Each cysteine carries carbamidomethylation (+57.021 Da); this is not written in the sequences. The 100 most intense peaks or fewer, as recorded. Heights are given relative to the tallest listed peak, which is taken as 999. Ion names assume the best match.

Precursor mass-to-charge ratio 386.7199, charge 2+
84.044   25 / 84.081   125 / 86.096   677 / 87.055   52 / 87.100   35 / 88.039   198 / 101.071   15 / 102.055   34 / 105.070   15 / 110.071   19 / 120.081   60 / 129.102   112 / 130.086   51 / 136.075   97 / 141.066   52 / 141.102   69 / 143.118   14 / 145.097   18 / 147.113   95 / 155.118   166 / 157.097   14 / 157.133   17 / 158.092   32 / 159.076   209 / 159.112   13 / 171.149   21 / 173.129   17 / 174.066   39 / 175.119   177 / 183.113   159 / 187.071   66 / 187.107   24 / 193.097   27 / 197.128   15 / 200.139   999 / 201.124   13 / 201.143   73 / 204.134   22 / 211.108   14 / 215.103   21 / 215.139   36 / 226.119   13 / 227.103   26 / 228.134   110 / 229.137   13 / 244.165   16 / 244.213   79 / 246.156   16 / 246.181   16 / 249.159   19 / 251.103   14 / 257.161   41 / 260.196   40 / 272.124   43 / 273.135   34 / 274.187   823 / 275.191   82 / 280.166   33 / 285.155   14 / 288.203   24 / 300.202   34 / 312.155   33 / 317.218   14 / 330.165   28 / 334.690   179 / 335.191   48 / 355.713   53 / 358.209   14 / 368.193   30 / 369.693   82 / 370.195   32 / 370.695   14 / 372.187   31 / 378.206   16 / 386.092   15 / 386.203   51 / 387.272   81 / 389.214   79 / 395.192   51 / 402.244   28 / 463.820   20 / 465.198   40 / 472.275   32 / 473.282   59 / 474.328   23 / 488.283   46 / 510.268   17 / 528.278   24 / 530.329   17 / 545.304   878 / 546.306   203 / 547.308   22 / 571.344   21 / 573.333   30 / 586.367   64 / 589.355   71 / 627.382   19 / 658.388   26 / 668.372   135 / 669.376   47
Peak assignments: y1 at 175.119, y2 at 274.187, y3 at 389.214, y4 at 488.283, y5 at 545.304, y6 at 658.388, b2 at 228.134, b3 at 285.155, y1-17 at 158.092, y3-17 at 372.187, y5-17 at 528.278, b2-17 at 211.108, a1 at 87.055, a2 at 200.139, a3 at 257.161, precursor-17(2+) at 378.206, int GV-28 at 129.102, int GV at 157.097, int VD-28 at 187.107, int VD at 215.103, int GVD at 272.124, L/I immonium at 86.096, D immonium at 88.039, L/I immonium isotope at 87.100, a2 isotope at 201.143, b2 isotope at 229.137, y2 isotope at 275.191, y5 isotope at 546.306, y5 2nd isotope at 547.308
Leading candidate: NIGVDVR (prob. 0.99)
Modified residues: none | Calculated monoisotopic mass: 771.4239 Da | Precursor error: +1.7 ppm | Share of listed intensity explained: 60% | Bonds covered: 6 of 6 | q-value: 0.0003 | From protein: Methionine aminopeptidase 2 (EHI_126880, C4LWW4) | Protein's organism: Entamoeba histolytica | Observed mass: 771.425 Da

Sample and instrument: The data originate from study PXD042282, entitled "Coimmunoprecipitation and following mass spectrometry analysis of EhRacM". Material from Entamoeba histolytica HM-1:IMSS was analysed. Experimental condition: strain: HM-1:IMSS; material: trophozoites; genotype: HA-EhRacM overexpression; treatment: DSP crosslinking; medium: BIS medium; extract: anti-HA co-immunoprecipitation eluate. The sample was digested using trypsin. Spectrometer: Orbitrap Fusion Lumos.